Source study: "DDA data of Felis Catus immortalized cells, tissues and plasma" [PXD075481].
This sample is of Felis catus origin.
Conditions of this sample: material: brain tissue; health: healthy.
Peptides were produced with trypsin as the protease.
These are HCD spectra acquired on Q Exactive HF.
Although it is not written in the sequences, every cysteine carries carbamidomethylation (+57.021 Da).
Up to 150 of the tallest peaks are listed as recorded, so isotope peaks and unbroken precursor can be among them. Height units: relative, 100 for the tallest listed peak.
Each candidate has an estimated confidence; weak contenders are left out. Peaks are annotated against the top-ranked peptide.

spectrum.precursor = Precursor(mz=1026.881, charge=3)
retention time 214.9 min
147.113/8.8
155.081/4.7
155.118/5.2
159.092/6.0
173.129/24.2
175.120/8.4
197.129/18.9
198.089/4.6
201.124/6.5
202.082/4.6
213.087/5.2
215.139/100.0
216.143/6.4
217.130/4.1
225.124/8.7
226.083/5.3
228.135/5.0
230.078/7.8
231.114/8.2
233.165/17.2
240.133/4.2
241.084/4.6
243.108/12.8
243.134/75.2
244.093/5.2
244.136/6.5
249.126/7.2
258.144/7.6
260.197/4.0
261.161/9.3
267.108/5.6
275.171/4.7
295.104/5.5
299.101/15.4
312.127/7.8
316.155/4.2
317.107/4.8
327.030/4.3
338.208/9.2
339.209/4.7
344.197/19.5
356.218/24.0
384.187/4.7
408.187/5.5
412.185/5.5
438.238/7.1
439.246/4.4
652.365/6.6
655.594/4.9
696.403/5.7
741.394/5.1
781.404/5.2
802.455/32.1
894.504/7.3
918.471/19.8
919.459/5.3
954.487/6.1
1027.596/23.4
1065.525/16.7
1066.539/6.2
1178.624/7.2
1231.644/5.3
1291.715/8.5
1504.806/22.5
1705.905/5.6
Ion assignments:
a2+ 215.139
b2+ 243.134
int(TV-CO) 173.129
b3+ 356.218
y13+ 1504.806
y7+ 918.471
int(LF-CO) 233.165
y8+ 1065.525
int(DNS-H2O) 299.101
int(NQ) 243.108
int(LF) 261.161
b3-H2O+ 338.208
y1+ 147.113
b2-H2O+ 225.124
y10+ 1291.715
int(FT-H2O) 231.114
int(DN) 230.078
y2-NH3+ 258.144
int(FT) 249.126
y9+ 1178.624
y3+ 438.238
y5+ 652.365
b2+ isotope 244.136
int(TV) 201.124
a2+ isotope 216.143
int(HE) 267.108
y6+ 781.404
int(IN) 228.135
int(DNS) 317.107
b3-H2O+ isotope 339.209
y2+ 275.171
int(NS) 202.082
Call: EILFTVDNSINQSIGGVILFHETLYQK
Estimated confidence: 90%
Cleavages seen: 12 of 26 | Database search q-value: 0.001 | Taxon: Felis catus | Order not fixed by the main ion series: E1-I2, F4-I14, G15-V17, T23-L24